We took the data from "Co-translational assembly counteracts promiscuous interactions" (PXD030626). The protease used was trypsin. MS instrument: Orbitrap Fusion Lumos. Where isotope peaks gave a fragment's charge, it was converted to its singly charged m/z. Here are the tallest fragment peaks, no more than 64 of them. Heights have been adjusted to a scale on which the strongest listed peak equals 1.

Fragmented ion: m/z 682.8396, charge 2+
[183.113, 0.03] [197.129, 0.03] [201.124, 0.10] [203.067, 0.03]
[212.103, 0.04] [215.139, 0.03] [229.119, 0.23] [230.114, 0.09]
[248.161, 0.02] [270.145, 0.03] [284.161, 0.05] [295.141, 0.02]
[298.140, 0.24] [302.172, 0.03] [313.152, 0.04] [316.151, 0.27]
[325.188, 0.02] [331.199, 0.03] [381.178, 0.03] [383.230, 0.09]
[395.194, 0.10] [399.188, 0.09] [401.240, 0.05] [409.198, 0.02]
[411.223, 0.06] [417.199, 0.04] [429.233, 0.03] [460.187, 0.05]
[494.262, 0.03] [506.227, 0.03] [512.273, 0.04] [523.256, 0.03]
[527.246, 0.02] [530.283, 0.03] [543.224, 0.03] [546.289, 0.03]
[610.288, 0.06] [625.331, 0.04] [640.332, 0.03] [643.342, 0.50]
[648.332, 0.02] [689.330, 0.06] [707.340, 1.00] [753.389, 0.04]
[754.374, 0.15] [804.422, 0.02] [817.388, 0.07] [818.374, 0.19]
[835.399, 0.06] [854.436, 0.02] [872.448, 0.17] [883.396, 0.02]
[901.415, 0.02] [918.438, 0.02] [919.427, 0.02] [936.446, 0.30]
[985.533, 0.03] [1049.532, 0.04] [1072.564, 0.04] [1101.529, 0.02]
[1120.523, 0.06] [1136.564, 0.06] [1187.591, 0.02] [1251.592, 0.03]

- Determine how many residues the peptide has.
  Residue count: 12.

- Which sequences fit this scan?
  LDSLTQPSQM(ox)TK (99%)

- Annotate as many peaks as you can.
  {"248.161": "y2", "395.194": "y3", "523.256": "y4", "610.288": "y5", "707.340": "y6", "835.399": "y7", "936.446": "y8", "1049.532": "y9", "1136.564": "y10", "1251.592": "y11", "229.119": "b2", "316.151": "b3", "429.233": "b4", "530.283": "b5", "331.199": "y3-CH4SO", "506.227": "y4-NH3", "546.289": "y5-CH4SO", "643.342": "y6-CH4SO", "689.330": "y6-H2O", "817.388": "y7-H2O", "818.374": "y7-NH3", "409.198": "y7-H2O 2+", "872.448": "y8-CH4SO", "918.438": "y8-H2O", "919.427": "y8-NH3", "985.533": "y9-CH4SO", "1072.564": "y10-CH4SO", "1187.591": "y11-CH4SO", "298.140": "b3-H2O", "411.223": "b4-H2O", "512.273": "b5-H2O", "640.332": "b6-H2O", "201.124": "a2", "401.240": "a4", "197.129": "int LT-H2O", "203.067": "int DS", "212.103": "int TQ-H2O", "215.139": "int LT", "230.114": "int TQ", "284.161": "int SLT-H2O", "295.141": "int QPS-H2O", "302.172": "int SLT", "313.152": "int QPS", "417.199": "int DSLT", "460.187": "int PSQM(ox)"}

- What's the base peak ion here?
  Peak m/z 707.340 -> y6: the last 6 residues (PSQMTK), charge 1+.

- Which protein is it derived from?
  DNA-directed RNA polymerase I subunit RPA49 (RPA49, Q01080), residues 247 to 258.